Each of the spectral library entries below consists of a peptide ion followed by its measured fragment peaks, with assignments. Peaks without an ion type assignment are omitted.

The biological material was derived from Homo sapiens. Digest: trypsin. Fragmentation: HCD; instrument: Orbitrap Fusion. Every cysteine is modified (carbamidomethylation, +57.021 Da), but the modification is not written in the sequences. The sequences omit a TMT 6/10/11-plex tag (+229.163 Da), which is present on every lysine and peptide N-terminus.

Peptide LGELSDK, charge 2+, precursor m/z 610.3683
```text
877.4825;0.250 y6
844.4592;0.234 b6
820.4694;0.030 y5
729.4335;0.067 b5
691.4221;0.130 y4
642.4060;0.115 b4
614.4064;0.050 a4
601.3615;0.046 p-H2O++
578.3333;0.151 y3
529.3169;0.287 b3
501.3250;0.087 a3
491.3034;0.087 y2
400.2760;0.073 b2
376.2750;0.490 y1
343.2542;0.168 b1
315.2586;0.186 a1
230.1697;1.000 whole tag
```
Probability correct: 99%

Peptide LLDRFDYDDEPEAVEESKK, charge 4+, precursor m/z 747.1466
```text
1511.7192;0.116 b10
1382.6809;0.168 b9
1078.6497;0.162 y5
999.0070;0.145 y13++
989.5659;0.086 b6
972.5331;0.220 b6-NH3
949.6063;0.093 y4
917.4761;0.075 y12++
904.9293;0.253 b13++
869.4132;0.279 b12++
859.9634;0.197 y11++
805.7386;0.092 y16+++
804.8939;0.084 b11++
802.4481;0.284 y10++
756.3638;0.426 b10++
742.8834;0.185 p-NH3++++
742.6413;0.099 p-H2O++++
737.9283;0.699 y9++
710.4381;0.132 b4-NH3
691.8421;1.000 b9++
689.4044;0.174 y8++
634.3280;0.559 b8++
624.8809;0.304 y7++
589.3630;0.190 y6++
571.3638;0.294 b3
539.8284;0.232 y5++
495.2838;0.853 b6++
475.3067;0.235 y4++
456.3380;0.092 b2
410.7857;0.272 y3++
376.2751;0.342 y1
364.2367;0.129 b4++
343.2548;0.140 b1
315.2582;0.092 a1
298.1389;0.186 internal PEA
230.1698;0.947 whole tag
227.1023;0.204 internal EP
199.1076;0.120 internal EP-CO
136.0754;0.309 immonium Y
120.0805;0.184 immonium F
```
Probability correct: 99%

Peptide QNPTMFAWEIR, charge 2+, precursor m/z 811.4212
```text
1264.6100;0.279 y10
1247.5869;0.072 y10-NH3
1150.5623;0.396 y9
1133.5507;0.071 y9-NH3
1053.5179;0.067 y8
1019.5142;0.240 b7
952.4760;0.084 y7
948.4839;0.196 b6
821.4299;0.091 y6
801.4128;0.247 b5
674.3603;0.112 y5
670.3704;0.157 b4
472.2707;0.428 b2
444.2725;0.190 a2
358.2276;0.506 b1
330.2327;0.322 a1
316.1275;0.066 internal WE
288.2019;0.591 y2
271.1764;0.100 y2-NH3
230.1695;1.000 whole tag
175.1185;0.617 y1
159.0914;0.522 immonium W
158.0923;0.093 y1-NH3
120.0803;0.217 immonium F
```
Probability correct: 99%